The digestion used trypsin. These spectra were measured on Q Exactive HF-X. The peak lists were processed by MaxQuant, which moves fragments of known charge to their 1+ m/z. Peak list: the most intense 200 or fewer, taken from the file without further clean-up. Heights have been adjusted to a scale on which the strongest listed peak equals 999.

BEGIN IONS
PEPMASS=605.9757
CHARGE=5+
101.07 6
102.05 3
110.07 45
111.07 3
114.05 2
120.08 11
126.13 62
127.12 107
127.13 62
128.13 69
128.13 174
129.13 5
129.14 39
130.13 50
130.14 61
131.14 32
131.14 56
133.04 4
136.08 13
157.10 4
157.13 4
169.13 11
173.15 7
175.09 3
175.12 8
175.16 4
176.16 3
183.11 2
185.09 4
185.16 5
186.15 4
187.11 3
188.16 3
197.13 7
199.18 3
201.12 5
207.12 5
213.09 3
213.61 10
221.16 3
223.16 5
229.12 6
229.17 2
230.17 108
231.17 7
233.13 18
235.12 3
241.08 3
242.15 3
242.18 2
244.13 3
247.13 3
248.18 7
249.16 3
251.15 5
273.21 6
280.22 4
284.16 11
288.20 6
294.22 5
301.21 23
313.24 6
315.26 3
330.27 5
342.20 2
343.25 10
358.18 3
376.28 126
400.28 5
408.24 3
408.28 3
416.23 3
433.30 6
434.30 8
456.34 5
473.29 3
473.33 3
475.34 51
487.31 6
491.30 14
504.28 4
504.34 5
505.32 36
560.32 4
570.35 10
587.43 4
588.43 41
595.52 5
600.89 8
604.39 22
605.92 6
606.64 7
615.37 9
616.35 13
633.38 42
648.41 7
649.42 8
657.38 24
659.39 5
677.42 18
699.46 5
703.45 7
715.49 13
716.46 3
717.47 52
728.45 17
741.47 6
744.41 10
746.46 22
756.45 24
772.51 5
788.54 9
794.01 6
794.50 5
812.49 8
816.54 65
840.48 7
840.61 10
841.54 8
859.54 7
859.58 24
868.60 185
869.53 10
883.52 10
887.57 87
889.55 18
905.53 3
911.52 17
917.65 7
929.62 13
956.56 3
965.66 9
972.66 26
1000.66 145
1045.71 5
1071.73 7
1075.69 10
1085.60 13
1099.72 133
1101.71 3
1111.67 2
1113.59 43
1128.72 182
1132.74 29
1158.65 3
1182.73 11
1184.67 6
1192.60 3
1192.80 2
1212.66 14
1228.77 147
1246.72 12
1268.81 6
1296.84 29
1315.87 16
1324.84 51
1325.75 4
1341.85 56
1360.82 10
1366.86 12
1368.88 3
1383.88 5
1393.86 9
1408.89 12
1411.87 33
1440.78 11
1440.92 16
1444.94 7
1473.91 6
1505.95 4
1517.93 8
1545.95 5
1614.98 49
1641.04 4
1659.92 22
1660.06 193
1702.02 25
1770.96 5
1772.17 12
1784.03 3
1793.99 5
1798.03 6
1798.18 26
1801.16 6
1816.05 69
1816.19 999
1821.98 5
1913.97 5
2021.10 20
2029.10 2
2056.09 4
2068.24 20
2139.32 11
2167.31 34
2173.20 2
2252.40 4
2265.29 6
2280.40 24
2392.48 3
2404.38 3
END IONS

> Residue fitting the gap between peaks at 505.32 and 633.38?
That is a gap of 128.06, so it matches glutamine (Q) (residue mass 128.06).

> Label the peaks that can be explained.
ion	m/z
y1	376.28
y2	505.32
y3	633.38
y4	746.46
y5	859.54
y7	1315.87
y9	1517.93
y10	1614.98
y11	1702.02
b1	301.21
b4	868.60
b5	965.66
b6	1128.72
b8	1324.84
b9	1411.87
b13	2068.24
b14	2167.31
b15	2280.40
y2-H2O	487.31
y3-H2O	615.37
y3-NH3	616.35
y4-H2O	728.45
y5-H2O	841.54
b9-H2O	1393.86
a1	273.21
a4	840.61
a8	1296.84
a9	1383.88
a14	2139.32
a15	2252.40
internal-PVS	284.16
internal-PYP	358.18
internal-SDK(+229.16)	560.32
internal-PSDK(+229.16)	657.38
internal-SDK(+229.16)V	659.39
internal-PSDK(+229.16)V	756.45
internal-PSDK(+229.16)VL	869.53
imm. Q	101.07
imm. E	102.05
imm. Y	136.08
cleaved tag	230.17
reporter ion	126.13
reporter ion	127.12
reporter ion	127.13
reporter ion	128.13
reporter ion	128.13
reporter ion	129.13
reporter ion	129.14
reporter ion	130.13
reporter ion	130.14
reporter ion	131.14
reporter ion	131.14
cleaved tag iso1	231.17

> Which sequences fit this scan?
(+229.16)-APLK(+229.16)PYPVSPSDK(+229.16)VLIQEK(+229.16), 0.99

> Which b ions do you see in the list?
b1, b4, b5, b6, b8, b9, b13, b14 and b15.

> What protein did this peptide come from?
Isoleucine--tRNA ligase, cytoplasmic (IARS1, P41252), residues 1039 to 1057.

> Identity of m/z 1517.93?
m/z 1517.93 represents y9, namely the last 9 residues (SDKVLIQEK), charge 1+.

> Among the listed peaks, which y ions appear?
y1, y2, y3, y4, y5, y7, y9, y10 and y11.